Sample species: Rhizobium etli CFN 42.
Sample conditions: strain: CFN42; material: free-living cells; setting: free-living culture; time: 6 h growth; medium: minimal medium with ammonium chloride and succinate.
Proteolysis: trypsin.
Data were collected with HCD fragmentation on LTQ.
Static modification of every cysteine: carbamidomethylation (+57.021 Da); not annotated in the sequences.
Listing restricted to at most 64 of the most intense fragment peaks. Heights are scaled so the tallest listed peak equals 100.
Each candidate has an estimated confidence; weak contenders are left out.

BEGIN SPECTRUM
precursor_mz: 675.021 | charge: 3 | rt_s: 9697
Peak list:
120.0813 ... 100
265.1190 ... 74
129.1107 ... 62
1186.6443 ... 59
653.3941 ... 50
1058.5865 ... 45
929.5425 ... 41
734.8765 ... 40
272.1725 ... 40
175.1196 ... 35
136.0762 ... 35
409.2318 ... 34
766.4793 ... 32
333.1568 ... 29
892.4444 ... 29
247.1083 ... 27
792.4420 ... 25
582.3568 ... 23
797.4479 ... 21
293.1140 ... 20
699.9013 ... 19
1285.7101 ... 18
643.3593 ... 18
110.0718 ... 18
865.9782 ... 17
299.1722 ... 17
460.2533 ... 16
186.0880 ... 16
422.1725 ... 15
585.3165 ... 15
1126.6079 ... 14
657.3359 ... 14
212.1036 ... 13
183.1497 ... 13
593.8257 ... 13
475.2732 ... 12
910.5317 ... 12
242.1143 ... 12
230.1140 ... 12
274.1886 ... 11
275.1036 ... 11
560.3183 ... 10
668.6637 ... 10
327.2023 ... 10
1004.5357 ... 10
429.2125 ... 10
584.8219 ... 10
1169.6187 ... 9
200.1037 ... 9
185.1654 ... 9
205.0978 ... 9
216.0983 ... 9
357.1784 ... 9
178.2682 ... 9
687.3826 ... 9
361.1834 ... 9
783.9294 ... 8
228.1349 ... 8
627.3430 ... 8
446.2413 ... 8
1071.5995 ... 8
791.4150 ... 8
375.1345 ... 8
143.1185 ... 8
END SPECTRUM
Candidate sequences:
1) SGPLSLPNMSELGLMHIAR, 90%
Formula: C87H147N25O26S2 | Monoisotopic mass: 2022.0391 Da | Backbone bonds with an ion: 8 of 18 | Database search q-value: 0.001 | Source protein: Phosphopentomutase (deoB, Q2KDR4) | Precursor neutral mass: 2022.041 Da
Peak annotations:
mz,ion
175.12,y1
627.34,y5
797.45,y7
910.53,y8
1126.61,y10
734.88,y13 2+
791.42,y14 2+
242.11,b3
110.07,imm(H)